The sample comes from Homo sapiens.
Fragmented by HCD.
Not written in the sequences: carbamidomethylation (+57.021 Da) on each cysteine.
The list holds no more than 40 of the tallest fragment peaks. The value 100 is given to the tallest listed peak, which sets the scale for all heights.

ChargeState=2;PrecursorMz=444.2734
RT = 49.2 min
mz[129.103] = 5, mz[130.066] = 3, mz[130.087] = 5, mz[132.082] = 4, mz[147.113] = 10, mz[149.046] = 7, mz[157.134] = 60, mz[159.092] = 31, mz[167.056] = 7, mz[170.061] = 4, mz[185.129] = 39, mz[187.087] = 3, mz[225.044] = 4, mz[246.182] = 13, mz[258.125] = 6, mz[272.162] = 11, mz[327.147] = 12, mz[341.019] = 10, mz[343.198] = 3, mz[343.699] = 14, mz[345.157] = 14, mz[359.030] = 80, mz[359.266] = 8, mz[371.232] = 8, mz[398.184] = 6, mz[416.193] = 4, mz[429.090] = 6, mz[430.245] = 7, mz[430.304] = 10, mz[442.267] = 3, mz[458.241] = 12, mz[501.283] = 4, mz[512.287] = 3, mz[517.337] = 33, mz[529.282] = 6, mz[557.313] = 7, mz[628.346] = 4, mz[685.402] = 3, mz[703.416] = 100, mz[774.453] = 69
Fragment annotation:
y1-H2O	129.103
y1-NH3	130.087
y1	147.113
a2	157.134
immonium W	159.092
b2	185.129
y2	246.182
int AW	258.125
int SAL	272.162
int AWS-H2O	327.147
y6-NH3²⁺	343.699
int AWS	345.157
y3	359.266
int SALV	371.232
int AWSA	416.193
a4	430.245
y4	430.304
b4	458.241
a5	501.283
y5	517.337
b5	529.282
y6-H2O	685.402
y6	703.416
y7	774.453
Interpretation: IAWSALVK
Probability correct: 0.99
Mass error: +5.2 ppm; Bonds covered: 7 of 7; Protein match: Probable methyltransferase-like protein 25 (METTL25, Q8N6Q8); Location: 576-583; Taxon: Homo sapiens; Order not fixed by the main ion series: none